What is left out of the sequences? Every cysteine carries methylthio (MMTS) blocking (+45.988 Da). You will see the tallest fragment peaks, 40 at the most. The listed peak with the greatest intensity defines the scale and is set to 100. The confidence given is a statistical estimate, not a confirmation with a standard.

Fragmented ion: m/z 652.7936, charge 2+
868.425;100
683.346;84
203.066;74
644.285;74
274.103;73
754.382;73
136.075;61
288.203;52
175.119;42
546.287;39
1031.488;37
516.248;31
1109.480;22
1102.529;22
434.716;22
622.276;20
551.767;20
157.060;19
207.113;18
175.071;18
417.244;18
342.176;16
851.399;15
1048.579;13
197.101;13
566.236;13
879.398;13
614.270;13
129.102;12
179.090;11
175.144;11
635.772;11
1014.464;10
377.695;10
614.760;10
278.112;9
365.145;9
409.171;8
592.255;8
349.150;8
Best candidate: SDAYNAHEEIR
Reliability: 99%
Close rivals: none
PTMs: none | Chemical formula: C54H81N17O21 | Calculated monoisotopic mass: 1303.5793 Da | Precursor error: -5.1 ppm | Observed mass: 1303.573 Da
Peaks accounted for: 136.075 is Y immonium; 175.071 is a2; 175.119 is y1; 203.066 is b2; 274.103 is b3; 278.112 is internal YN; 288.203 is y2; 342.176 is y5++; 349.150 is internal AYN; 377.695 is y6++; 417.244 is y3; 434.716 is y7++; 516.248 is y8++; 546.287 is y4; 551.767 is y9++; 644.285 is parent-NH3++; 683.346 is y5; 754.382 is y6; 851.399 is y7-NH3; 868.425 is y7; 1014.464 is y8-NH3; 1031.488 is y8; 1102.529 is y9

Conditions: Sample: Marchantia polymorpha. Enzyme used for proteolysis: trypsin. Fragmentation: HCD; instrument: Orbitrap Exploris 480.